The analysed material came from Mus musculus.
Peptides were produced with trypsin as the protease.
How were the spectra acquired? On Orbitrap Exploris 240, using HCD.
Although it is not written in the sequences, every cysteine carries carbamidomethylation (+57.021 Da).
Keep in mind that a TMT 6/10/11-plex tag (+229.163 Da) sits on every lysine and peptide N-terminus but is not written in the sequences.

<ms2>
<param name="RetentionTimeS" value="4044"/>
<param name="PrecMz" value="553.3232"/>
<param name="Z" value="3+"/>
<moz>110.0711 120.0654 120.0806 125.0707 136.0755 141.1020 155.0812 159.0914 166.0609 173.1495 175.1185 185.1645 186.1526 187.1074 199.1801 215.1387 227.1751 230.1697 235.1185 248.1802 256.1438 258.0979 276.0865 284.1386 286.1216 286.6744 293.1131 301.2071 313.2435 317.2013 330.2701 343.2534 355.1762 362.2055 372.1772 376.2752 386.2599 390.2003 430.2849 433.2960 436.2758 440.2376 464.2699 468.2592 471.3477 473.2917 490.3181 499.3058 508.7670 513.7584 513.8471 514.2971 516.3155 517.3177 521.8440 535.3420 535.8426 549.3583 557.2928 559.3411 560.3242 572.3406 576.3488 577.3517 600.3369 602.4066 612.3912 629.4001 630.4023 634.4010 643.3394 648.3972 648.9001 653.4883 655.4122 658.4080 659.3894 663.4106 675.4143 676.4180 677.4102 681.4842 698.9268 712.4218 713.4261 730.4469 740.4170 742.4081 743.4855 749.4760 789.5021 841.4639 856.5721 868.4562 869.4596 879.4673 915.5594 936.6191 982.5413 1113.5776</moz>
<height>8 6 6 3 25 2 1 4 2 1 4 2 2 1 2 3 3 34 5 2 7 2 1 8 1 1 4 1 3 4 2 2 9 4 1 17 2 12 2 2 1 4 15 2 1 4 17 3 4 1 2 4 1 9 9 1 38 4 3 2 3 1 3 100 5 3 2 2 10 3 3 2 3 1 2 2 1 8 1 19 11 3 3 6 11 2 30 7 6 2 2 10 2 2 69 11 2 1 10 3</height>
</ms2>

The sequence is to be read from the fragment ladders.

The precursor ion (m/z 553.3232, charge 3+) has a neutral mass of 1656.948 Da.

y series from the C-terminal end, starting value H2O + H+ (19.018):
y1 376.2752: +357.2574 = K(+229.16)
y2 490.3181: +114.0429 = N
y4 676.4180: +186.0999 = possibly S + V
y5 789.5021: +113.0841 = L/I
Subtract the last y ion from the whole peptide (MH+): 868.45 = an open gap

b series, N-terminal residue first, counted from a proton (1.007):
b1 317.2013: +316.1940 = S with the terminal +229.16
b2 464.2699: +147.0686 = F
b3 577.3517: +113.0818 = L/I
b4 740.4170: +163.0653 = Y
b5 869.4596: +129.0426 = E
b6 982.5413: +113.0817 = L/I

Reading, N- to C-terminus: SFLYEL(186.0999 Da)NK (unresolved stretches are given as masses). L is written for L/I.

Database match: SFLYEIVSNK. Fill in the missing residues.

- VS: calculated 186.100, observed 186.0999
Total: 1656.949 Da calculated, 1656.948 Da from the precursor.

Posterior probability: 99%
Fragment annotation: 376.2752 = y1 | 490.3181 = y2 | 676.4180 = y4 | 789.5021 = y5 | 317.2013 = b1 | 464.2699 = b2 | 577.3517 = b3 | 740.4170 = b4 | 869.4596 = b5 | 982.5413 = b6 | 473.2917 = y2-NH3 | 560.3242 = y3-NH3 | 658.4080 = y4-H2O | 659.3894 = y4-NH3 | 559.3411 = b3-H2O | 436.2758 = a2 | 549.3583 = a3 | 712.4218 = a4 | 841.4639 = a5 | 187.1074 = internal VS | 293.1131 = internal YE | 120.0806 = immonium F | 136.0755 = immonium Y | 230.1697 = cleaved tag
Another precursor seems to contribute: LSSLIILMPHHVEPLER, charge 4, m/z 554.07; its peaks: 175.1185 = y1 | 430.2849 = b2 | 514.2971 = y4 | 517.3177 = b3 | 630.4023 = b4 | 643.3394 = y5 | 742.4081 = y6 | 743.4855 = b5 | 856.5721 = b6 | 879.4673 = y7 | 1113.5776 = y9